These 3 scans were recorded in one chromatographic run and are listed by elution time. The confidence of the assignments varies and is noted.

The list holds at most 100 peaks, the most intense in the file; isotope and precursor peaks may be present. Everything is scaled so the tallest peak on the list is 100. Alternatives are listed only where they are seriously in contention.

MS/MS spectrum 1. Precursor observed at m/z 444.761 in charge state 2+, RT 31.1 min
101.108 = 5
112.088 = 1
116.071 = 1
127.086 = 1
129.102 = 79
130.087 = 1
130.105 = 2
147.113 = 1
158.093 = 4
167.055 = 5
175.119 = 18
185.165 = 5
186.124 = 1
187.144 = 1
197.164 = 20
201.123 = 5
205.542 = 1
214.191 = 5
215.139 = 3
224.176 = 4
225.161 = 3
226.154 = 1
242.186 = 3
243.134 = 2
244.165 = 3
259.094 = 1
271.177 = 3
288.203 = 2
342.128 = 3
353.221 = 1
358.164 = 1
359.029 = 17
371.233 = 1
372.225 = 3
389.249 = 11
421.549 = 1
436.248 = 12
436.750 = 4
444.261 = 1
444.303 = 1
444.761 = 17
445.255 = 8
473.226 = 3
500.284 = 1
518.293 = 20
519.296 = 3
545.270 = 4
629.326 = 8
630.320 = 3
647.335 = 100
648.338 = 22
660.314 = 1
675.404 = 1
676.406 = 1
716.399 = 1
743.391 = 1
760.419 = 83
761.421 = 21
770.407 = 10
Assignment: KLEETLR, possible / KIEETLR, possible
Fragment ions, assuming the first: 647.335 [y5], 760.419 [y6], 648.338 [y5 13C], 761.421 [y6 13C], 518.293 [y4], 175.119 [y1], 444.761 [precursor(2+)], 436.248 [precursor-17(2+)], 389.249 [y3], 629.326 [y5-18], 101.108 [a1], 214.191 [a2], 436.750 [precursor-17(2+) 13C], 224.176 [b2-18], 158.093 [y1-17], 271.177 [y2-17], 242.186 [b2], 519.296 [y4 13C], 225.161 [b2-17], 372.225 [y3-17], 215.139 [TL internal], 473.226 [LEET internal], 288.203 [y2], 243.134 [LE internal], 500.284 [y4-18], 743.391 [y6-17], 371.233 [b3], 187.144 [TL-28 internal], 112.088 [Imm-R-17], 353.221 [b3-18], 259.094 [EE internal]

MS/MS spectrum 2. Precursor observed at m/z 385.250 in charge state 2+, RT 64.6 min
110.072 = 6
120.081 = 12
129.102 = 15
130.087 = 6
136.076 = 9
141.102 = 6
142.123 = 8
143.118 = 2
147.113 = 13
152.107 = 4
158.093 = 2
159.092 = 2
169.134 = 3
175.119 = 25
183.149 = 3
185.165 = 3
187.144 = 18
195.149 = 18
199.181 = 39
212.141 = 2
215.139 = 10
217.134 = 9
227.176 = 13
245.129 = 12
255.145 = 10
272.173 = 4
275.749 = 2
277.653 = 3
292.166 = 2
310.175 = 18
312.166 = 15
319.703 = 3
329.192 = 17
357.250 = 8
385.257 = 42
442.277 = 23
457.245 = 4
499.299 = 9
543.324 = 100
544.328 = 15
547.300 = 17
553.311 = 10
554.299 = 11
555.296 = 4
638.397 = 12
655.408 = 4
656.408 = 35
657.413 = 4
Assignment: LLTIGPR, likely / ILTLGPR, unlikely
Fragment ions, assuming the first: 543.324 [y5], 199.181 [a2], 656.408 [y6], 175.119 [y1], 442.277 [y4], 187.144 [LT-28 internal], 329.192 [y3], 312.166 [y3-17], 544.328 [y5 13C], 227.176 [b2], 638.397 [y6-18], 215.139 [LT internal], 255.145 [y2-17], 272.173 [y2], 657.413 [y6 13C], 319.703 [y6-18(2+)], 158.093 [y1-17]

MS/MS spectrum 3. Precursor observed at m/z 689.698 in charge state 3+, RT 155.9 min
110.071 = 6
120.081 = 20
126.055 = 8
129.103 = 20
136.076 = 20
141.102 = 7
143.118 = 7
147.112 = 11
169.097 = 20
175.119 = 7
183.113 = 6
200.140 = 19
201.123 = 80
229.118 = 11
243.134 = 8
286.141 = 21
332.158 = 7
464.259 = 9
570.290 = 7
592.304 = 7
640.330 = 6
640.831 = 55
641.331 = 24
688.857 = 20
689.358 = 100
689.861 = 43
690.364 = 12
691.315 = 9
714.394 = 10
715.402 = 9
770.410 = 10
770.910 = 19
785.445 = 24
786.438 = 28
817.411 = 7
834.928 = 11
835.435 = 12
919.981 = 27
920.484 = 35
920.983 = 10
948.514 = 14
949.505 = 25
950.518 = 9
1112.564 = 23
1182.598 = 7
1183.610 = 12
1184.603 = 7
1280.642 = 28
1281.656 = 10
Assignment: no confident match

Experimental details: Proteolysis: trypsin. Tandem mass spectra were obtained on Q Exactive.